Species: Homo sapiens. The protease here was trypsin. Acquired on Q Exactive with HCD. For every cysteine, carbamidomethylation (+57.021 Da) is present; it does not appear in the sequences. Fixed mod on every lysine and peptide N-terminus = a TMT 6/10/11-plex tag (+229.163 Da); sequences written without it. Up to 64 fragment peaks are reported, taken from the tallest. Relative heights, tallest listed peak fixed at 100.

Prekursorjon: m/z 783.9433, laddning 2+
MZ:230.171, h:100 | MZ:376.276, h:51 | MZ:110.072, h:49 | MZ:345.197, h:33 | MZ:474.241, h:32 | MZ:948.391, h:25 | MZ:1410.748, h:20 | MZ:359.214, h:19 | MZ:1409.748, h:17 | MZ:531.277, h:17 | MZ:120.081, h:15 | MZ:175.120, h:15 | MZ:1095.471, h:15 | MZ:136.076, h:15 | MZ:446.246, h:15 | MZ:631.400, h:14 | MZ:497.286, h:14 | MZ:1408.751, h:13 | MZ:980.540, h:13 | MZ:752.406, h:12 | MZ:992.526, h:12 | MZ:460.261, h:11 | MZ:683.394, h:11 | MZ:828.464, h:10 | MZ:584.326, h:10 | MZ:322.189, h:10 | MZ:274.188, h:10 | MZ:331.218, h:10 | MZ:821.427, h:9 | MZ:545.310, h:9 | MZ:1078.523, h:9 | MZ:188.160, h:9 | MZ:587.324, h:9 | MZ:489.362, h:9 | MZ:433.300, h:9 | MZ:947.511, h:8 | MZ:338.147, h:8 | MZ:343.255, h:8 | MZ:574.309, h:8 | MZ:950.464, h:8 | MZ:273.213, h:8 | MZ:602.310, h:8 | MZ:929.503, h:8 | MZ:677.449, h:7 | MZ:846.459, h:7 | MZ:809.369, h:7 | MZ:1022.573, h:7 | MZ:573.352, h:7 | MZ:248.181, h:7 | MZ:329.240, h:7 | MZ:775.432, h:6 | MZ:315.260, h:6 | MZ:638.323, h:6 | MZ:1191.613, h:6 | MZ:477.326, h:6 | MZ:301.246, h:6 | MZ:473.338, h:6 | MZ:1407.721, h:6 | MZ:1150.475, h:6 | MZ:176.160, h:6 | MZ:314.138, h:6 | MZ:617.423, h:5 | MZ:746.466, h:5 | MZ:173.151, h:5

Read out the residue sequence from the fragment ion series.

The neutral mass is 1565.872 Da for the 2+ precursor at m/z 783.9433.

y-ion series, C-terminus onward, starting at 19.018 (water plus a proton):
y1 376.276: +357.258 = K(+229.16)
y2 489.362: +113.086 = L/I
y3 617.423: +128.061 = Q
y4 746.466: +129.043 = E
y6 1022.573: +276.107 = possibly E + F (order not shown)
Remaining mass between the last y ion and MH+: 544.31 = an unresolved gap

b series from the N-terminal end, starting value H+ (1.007):
b1 345.197: +344.190 = D with the terminal +229.16
b2 446.246: +101.049 = T
b3 545.310: +99.064 = V
b5 821.427: +276.117 = possibly E + F (order not shown)
b6 950.464: +129.037 = E
b7 1078.523: +128.059 = Q
b8 1191.613: +113.090 = L/I
(MH+ - H2O) less the final b ion: 357.26 = K(+229.16)

The steps fix DTV[276.117]EQLK, where a mass stands for residues that they leave open. I and L are not distinguished.

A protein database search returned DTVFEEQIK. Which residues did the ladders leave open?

Gap 276.117 -> FE (276.111)
Its calculated mass is 1565.871 Da, and the precursor gives 1565.872.

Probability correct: 0.99
Peaks accounted for:
imm F 120.08
tag ion 230.17
b1 345.20
y1 376.28
b2 446.25
y2 489.36
b3 545.31
y3 617.42
y4 746.47
p-17(2+) 775.43
b5 821.43
b6 950.46
y6 1022.57
b7 1078.52
b8 1191.61